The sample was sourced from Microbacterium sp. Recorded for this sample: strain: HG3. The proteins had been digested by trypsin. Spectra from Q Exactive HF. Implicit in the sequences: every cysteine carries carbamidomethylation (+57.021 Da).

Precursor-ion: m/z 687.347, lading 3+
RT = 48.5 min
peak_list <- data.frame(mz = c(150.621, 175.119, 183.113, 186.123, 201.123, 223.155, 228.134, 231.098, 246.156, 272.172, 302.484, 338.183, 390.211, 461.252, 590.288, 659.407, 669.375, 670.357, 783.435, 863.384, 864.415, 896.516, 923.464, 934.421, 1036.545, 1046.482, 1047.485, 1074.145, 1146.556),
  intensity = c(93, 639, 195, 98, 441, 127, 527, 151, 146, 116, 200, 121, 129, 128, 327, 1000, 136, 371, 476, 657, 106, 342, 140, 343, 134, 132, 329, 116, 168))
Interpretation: IERLEAAITEAGSEEAGSAR (confidence 0.99)
Elemental formula: C84H142N26O34 | Monoisotopic mass: 2059.0182 Da | Intensity explained: 44% | Measured neutral mass: 2059.019 Da
Matched peaks: 175.119 y1, 231.098 int(TE), 246.156 y2, 390.211 y4, 461.252 y5, 590.288 y6, 783.435 b7, 863.384 y9, 864.415 b17(2+), 896.516 b8, 934.421 y10